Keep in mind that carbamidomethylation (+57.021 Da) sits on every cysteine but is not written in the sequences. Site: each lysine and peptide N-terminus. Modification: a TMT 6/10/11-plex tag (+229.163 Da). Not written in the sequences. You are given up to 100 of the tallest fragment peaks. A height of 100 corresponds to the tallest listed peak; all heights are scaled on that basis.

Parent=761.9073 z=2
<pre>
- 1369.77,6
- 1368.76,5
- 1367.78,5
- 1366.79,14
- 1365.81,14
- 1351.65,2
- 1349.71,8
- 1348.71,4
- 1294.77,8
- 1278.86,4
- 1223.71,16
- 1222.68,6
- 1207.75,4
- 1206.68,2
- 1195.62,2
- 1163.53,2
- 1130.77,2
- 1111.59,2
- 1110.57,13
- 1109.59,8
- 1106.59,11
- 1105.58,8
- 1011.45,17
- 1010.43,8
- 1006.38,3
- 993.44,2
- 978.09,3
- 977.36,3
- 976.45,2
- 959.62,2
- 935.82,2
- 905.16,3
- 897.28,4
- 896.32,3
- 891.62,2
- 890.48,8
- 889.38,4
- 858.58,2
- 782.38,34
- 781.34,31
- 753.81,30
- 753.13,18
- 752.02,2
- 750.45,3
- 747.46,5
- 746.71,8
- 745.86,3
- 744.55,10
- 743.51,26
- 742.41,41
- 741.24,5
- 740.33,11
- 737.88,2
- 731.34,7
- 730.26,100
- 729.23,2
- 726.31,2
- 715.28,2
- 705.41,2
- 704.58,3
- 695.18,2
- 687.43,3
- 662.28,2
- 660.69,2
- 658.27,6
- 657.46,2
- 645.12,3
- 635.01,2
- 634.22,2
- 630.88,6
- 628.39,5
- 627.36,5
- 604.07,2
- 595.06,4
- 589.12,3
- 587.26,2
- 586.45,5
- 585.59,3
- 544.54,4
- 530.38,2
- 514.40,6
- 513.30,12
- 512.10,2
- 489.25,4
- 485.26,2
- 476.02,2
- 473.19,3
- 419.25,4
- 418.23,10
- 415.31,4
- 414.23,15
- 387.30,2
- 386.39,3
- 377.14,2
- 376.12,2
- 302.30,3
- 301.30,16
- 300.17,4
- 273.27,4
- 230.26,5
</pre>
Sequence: ALVNDFSETAAR (99%)
Modified residues: only the fixed ones
Error: +0.7 ppm
Intensity explained: 37%
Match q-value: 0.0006
Source protein: 60S ribosomal protein L8-3 (PAPYR_2809, A0ABQ8UP62)
Position in protein: 106-117
Organism: Paratrimastix pyriformis
Matched peaks:
418.23: y4
634.22: y6
781.34: y7
896.32: y8
1010.43: y9
1109.59: y10
1222.68: y11
301.30: b1
414.23: b2
513.30: b3
627.36: b4
742.41: b5
976.45: b7
1105.58: b8
1206.68: b9
1348.71: b11
300.17: y3-NH3
993.44: y9-NH3
273.27: a1
753.13: precursor-H2O 2+
753.81: precursor-NH3 2+
415.31: b2 isotope
419.25: y4 isotope
514.40: b3 isotope
743.51: b5 isotope

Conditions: Source species: Paratrimastix pyriformis. Sample details: material: cells; tmt channels: differential centrifugation subcellular fractions (LOPIT). Digested with trypsin. Which instrument and fragmentation? Orbitrap Fusion and CID. Fragments were measured at unit resolution, so match them within 0.5 m/z.